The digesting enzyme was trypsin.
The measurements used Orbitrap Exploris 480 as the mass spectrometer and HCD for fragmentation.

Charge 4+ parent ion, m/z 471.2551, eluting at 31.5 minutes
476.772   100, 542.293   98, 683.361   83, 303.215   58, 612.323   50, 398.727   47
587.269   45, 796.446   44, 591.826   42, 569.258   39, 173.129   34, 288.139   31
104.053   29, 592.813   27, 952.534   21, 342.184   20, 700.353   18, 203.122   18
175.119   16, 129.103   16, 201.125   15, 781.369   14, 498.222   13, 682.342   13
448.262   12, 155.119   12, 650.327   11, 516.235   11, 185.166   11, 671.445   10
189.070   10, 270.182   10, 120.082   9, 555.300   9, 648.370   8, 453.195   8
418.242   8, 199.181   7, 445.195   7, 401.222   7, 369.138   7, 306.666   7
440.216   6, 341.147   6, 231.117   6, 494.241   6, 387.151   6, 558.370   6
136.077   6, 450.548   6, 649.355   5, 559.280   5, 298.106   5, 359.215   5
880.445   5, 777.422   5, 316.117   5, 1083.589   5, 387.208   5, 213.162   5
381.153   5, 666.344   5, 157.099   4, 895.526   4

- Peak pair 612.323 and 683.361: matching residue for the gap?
  The difference is 71.038, which corresponds to alanine (A), residue mass 71.037.

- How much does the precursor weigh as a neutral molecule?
  With 1.00728 as the proton mass, (m/z − 1.00728) × 4 = 1880.991 Da.

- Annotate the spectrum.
  104.05: imm(M)
129.10: internal GV-CO
157.10: internal GV
173.13: a2
175.12: y1
185.17: internal IV-CO
189.07: internal MG
201.13: b2
203.12: internal VM-CO
213.16: internal IV
231.12: internal VM
270.18: internal GVI
288.14: internal VMG
298.11: internal EDA-H2O
303.22: y2
306.67: y5^2
316.12: internal EDA
342.18: y6^2
381.15: internal AGHD
387.15: internal EDAA
387.21: internal VMGV
398.73: y7^2
401.22: internal IVMG
418.24: y3
445.20: b4
448.26: y8^2
476.77: y9^2
498.22: b5-H2O
516.24: b5
542.29: y10^2
555.30: y4
569.26: b6-H2O
587.27: b6
591.83: y11^2
612.32: y5
648.37: y12^2
682.34: b7-H2O
683.36: y6
700.35: b7
796.45: y7
952.53: y9

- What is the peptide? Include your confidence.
  * TVEDAAIVMGVIAGHDKR (0.99)

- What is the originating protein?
  Glutamyl-tRNA(Gln) amidotransferase subunit A (gatA, Q72DX1, Nitratidesulfovibrio vulgaris), residues 218 to 235.

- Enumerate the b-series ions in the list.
  b2, b4, b5, b6 and b7.

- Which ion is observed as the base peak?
  m/z 476.772 is identified as y9^2, representing the last 9 residues (GVIAGHDKR), charge 2+.

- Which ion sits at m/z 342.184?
  At m/z 342.184: y6^2, corresponding to the last 6 residues (AGHDKR), charge 2+.